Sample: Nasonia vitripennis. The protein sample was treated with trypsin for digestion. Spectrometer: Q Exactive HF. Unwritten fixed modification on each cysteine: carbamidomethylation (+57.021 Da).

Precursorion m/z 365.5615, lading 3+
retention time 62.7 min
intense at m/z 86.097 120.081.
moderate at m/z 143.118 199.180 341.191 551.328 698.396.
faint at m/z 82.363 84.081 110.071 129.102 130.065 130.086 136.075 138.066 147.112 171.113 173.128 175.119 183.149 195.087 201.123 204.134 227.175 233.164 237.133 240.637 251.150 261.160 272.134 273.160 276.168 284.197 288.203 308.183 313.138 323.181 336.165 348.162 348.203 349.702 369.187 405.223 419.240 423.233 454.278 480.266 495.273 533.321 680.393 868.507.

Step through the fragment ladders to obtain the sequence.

Since the precursor at m/z 365.5615 has charge 3+, its neutral mass is 1093.663 Da.

We read the y series from the C-terminus, starting from water plus a proton (19.018):
y1 147.112: +128.094 = K
y2 204.134: +57.022 = G
y3 341.191: +137.057 = H
y4 454.278: +113.087 = L/I
y5 551.328: +97.050 = P
y6 698.396: +147.068 = F
y8 868.507: +170.111 = possibly A + V, or G + L/I
Intact peptide (MH+) less the final y ion: 226.16 = a mass that would fit L/I + L/I

b series from the N-terminal end, starting value H+ (1.007):
b2 227.175: +226.168 = a mass that would fit L/I + L/I
b3 284.197: +57.022 = G

Given the precursor mass, the b ion at 284.197 and the y ion at 698.396 break bonds that are 113.08 apart: L/I

What the steps support is [226.168]GLFPLHGK; they leave the rest open. L stands for leucine or isoleucine, which have the same mass.

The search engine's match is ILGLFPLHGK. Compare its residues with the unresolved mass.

Gap 226.168 -> IL (226.168)
Its calculated mass is 1093.665 Da, and the precursor gives 1093.663.

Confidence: 0.99
Peak labels: 84.081 -> Imm-K-17 | 86.097 -> Imm-L/I | 110.071 -> Imm-H | 120.081 -> Imm-F | 129.102 -> y1-18 | 130.086 -> y1-17 | 143.118 -> int LG-28 | 147.112 -> y1 | 171.113 -> int LG | 195.087 -> int HG | 199.180 -> a2 | 204.134 -> y2 | 227.175 -> b2 | 233.164 -> int LF-28 | 251.150 -> int LH | 261.160 -> int LF | 276.168 -> y5^2 | 284.197 -> b3 | 323.181 -> y3-18 | 341.191 -> y3 | 348.203 -> int PLH | 349.702 -> y6^2 | 405.223 -> int PLHG | 454.278 -> y4 | 495.273 -> int FPLH | 551.328 -> y5 | 698.396 -> y6 | 868.507 -> y8